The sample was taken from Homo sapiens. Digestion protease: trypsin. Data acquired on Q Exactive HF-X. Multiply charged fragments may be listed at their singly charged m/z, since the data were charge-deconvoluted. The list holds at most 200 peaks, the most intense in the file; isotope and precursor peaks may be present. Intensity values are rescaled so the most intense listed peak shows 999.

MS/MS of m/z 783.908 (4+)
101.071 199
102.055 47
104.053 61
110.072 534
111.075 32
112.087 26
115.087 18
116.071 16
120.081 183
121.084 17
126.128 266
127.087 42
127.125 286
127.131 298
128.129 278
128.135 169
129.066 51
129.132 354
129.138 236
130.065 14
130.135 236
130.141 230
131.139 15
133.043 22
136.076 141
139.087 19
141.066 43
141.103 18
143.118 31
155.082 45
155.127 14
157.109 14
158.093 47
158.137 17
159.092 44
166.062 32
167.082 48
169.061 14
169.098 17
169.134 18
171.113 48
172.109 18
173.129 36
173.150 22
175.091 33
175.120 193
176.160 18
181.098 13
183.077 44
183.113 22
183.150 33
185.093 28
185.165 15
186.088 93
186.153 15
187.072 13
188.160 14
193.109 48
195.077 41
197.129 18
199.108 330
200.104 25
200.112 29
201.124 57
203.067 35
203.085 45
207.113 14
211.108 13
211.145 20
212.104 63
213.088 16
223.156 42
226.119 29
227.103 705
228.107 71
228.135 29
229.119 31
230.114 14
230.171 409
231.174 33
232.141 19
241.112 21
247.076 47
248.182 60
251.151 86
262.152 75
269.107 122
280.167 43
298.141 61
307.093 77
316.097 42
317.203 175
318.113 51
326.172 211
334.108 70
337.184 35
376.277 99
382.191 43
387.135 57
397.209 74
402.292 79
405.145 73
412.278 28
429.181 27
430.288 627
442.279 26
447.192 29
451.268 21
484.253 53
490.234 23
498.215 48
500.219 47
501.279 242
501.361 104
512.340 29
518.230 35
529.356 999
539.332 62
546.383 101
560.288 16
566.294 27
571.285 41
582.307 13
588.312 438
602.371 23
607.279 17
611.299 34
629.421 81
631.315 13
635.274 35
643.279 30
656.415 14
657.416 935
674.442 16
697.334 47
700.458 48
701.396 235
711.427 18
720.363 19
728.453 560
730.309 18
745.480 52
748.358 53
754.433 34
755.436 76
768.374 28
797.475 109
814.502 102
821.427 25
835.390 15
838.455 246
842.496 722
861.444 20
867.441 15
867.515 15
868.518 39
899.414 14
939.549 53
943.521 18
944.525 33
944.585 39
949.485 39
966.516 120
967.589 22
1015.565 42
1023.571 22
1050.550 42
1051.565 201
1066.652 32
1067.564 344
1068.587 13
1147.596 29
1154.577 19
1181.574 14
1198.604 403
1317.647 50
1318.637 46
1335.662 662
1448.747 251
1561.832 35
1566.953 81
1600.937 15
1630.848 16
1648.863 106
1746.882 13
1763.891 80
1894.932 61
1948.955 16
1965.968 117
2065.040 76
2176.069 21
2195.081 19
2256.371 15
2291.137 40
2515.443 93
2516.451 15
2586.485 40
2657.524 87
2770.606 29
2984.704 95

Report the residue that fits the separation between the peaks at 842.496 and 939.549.
The interval measures 97.053 and matches proline (P), residue mass 97.053.

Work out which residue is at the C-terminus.
R, that is, arginine.

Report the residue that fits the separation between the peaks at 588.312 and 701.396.
It works out to 113.084, which fits leucine or isoleucine (L/I) (residue mass 113.084).

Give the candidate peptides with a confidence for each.
(tmt)-SLVQANPEVAMDSIIHMTQHISPTQR
Reliability: 99%

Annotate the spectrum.
101.07	imm. Q
102.06	imm. E
104.05	imm. M
110.07	imm. H
111.08	imm. H M+1
112.09	imm. R-NH3
126.13	reporter
127.13	reporter
127.13	reporter
128.13	reporter
128.14	reporter
129.13	reporter
129.14	reporter
130.14	reporter
130.14	reporter
131.14	reporter
143.12	int(VA-CO)
157.11	y1-H2O
158.09	y1-NH3
167.08	int(SP-H2O)
171.11	int(VA)
172.11	int(QA-CO)
173.13	int(SI-CO)
175.09	int(AM-CO)
175.12	y1
181.10	int(PT-H2O)
183.11	int(SI-H2O)
185.09	int(SP)
186.09	int(AN)
199.11	int(PT)
200.10	int(QA)
200.11	int(PT) M+1
201.12	int(SI)
203.07	int(DS)
203.09	int(AM)
211.11	int(EV-H2O)
212.10	int(NP)
223.16	int(IH-CO)
227.10	int(PE)
228.11	int(PE) M+1
228.14	int(VQ)
229.12	int(EV)
230.11	int(TQ)
230.17	cleaved tag
231.17	cleaved tag M+1
241.11	int(HM-CO)
247.08	int(MD)
251.15	int(IH)
269.11	int(HM)
316.10	int(MDS-H2O)
317.20	b1
318.11	int(AMD)
326.17	int(PEV)
334.11	int(MDS)
382.19	int(IHM)
397.21	int(PEVA)
402.29	a2
405.15	int(AMDS)
412.28	b2-H2O
430.29	b2
447.19	int(MDSI)
451.27	int(SIIH)
484.25	y4-NH3
498.22	int(HMTQ)
501.28	y4
501.36	a3
529.36	b3
571.29	y5-NH3
588.31	y5
629.42	a4
643.28	int(PEVAMD)
657.42	b4
700.46	a5
701.40	y6
711.43	b5-NH3
728.45	b5
814.50	a6
821.43	y7-NH3
838.46	y7
842.50	b6
939.55	b7
949.49	y8-NH3
966.52	y8
1051.57	b8-NH3
1067.56	y9
1068.59	b8
1181.57	y10-NH3
1198.60	y10
1317.65	y11-H2O
1335.66	y11
1448.75	y12
1561.83	y13
1630.85	y14-H2O
1648.86	y14
1763.89	y15
1894.93	y16
1948.96	y17-NH3
1965.97	y17
2065.04	y18
2176.07	y19-H2O
2291.14	y20

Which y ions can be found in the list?
y1, y4, y5, y6, y7, y8, y9, y10, y11, y12, y13, y14, y15, y16, y17, y18 and y20.

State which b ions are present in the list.
b1, b2, b3, b4, b5, b6, b7 and b8.